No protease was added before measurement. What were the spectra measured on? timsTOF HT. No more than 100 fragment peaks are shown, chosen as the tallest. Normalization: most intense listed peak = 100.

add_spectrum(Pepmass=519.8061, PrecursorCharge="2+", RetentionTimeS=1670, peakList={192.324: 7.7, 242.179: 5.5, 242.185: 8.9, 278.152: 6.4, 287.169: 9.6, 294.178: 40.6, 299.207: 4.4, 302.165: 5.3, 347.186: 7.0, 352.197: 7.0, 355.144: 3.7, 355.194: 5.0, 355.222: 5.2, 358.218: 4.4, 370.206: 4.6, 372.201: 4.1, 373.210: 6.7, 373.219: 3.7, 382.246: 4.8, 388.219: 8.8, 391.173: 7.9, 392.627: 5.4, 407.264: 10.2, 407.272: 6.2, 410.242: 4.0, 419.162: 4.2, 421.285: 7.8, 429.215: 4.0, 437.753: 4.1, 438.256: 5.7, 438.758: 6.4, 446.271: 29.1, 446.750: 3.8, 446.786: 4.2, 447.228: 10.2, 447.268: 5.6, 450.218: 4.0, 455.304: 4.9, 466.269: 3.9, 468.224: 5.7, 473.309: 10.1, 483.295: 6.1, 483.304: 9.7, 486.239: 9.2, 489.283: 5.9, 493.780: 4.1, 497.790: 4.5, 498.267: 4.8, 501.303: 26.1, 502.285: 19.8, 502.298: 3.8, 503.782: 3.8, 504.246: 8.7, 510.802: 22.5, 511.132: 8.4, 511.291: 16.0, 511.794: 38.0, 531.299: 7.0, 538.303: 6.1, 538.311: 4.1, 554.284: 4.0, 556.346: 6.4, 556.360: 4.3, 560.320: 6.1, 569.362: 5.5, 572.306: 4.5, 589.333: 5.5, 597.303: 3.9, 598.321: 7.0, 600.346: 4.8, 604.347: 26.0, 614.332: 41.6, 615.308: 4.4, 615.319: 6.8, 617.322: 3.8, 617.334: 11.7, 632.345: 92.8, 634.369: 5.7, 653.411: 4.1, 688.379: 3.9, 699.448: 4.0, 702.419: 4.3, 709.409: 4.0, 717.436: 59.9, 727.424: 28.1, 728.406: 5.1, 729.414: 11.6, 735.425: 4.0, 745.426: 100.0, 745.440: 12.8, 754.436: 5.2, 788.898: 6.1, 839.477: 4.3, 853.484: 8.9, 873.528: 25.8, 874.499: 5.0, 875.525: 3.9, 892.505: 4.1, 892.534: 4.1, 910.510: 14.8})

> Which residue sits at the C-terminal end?
Phenylalanine [F].

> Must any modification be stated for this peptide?
None.

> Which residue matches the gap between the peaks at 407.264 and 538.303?
Spacing 131.039 -> methionine (M), residue mass 131.040.

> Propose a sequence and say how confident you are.
KGTTLMIKF
Est. probability: 99%
Next best: -

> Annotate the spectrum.
b7 745.426, b6 632.345, a7 717.436, b6-H2O 614.332, y2 294.178, b7-H2O 727.424, b5 501.303, a6 604.347, b8 873.528, prec-H2O 2+ 510.802, prec-NH3 2+ 511.291, y8 910.510, int(TTLM) 447.228, y3 407.264, a5 473.309, b3 287.169, int(IK) 242.185, y7 853.484, b4 388.219, b6-NH3 615.319, int(GTTL) 373.210, b5-H2O 483.295, y4 538.303, y5-NH3 634.369, b7-NH3 728.406, b4-H2O 370.206, int(LMI) 358.218, y8-H2O 892.505, y6-NH3 735.425, y8-H2O 2+ 446.750, b7 2+ 373.219

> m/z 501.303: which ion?
The m/z 501.303 peak is b5, meaning the first 5 residues (KGTTL), charge 1+.